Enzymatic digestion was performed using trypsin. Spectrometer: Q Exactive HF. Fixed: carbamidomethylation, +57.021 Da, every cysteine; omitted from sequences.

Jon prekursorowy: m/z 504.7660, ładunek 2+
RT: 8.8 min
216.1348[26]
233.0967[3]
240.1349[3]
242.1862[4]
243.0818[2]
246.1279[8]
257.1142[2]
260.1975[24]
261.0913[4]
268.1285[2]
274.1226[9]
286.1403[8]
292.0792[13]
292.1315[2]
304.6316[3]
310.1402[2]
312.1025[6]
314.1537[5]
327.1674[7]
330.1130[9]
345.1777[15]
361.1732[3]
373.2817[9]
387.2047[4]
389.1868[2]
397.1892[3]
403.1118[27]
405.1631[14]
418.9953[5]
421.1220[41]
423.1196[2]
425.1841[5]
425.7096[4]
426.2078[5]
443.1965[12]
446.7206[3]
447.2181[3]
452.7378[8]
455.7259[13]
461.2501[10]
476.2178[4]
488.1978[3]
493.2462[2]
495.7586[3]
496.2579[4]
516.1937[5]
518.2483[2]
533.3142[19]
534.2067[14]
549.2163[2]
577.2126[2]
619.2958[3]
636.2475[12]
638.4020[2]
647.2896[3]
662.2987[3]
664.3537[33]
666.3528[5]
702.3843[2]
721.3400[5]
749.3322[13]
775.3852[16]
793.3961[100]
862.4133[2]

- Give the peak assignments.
  260.1975 → y2 +LK
373.2817 → y3 +I
533.3142 → y4 +C
664.3537 → y5 +M
793.3961 → y6 +E
461.2501 → y7 2+ +K
216.1348 → b2 +SK
345.1777 → b3 +E
476.2178 → b4 +M
636.2475 → b5 +C
749.3322 → b6 +I
862.4133 → b7 +L
242.1862 → y2-H2O
775.3852 → y6-H2O
452.7378 → y7-NH3 2+
327.1674 → b3-H2O
721.3400 → a6
495.7586 → prec-H2O 2+
233.0967 → int EM-CO
243.0818 → int EM-H2O
246.1279 → int CI-CO
261.0913 → int EM
274.1226 → int CI
292.0792 → int MC
387.2047 → int CIL
389.1868 → int KEM
403.1118 → int EMC-H2O
405.1631 → int MCI
421.1220 → int EMC
518.2483 → int MCIL
534.2067 → int EMCI
549.2163 → int KEMC

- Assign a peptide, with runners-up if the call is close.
  1) SKEMCILK | 99%

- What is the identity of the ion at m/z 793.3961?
  m/z 793.3961 corresponds to y6, i.e. the last 6 residues (EMCILK), charge 1+.

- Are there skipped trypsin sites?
  Yes, 1; the enzyme did not cut after K2.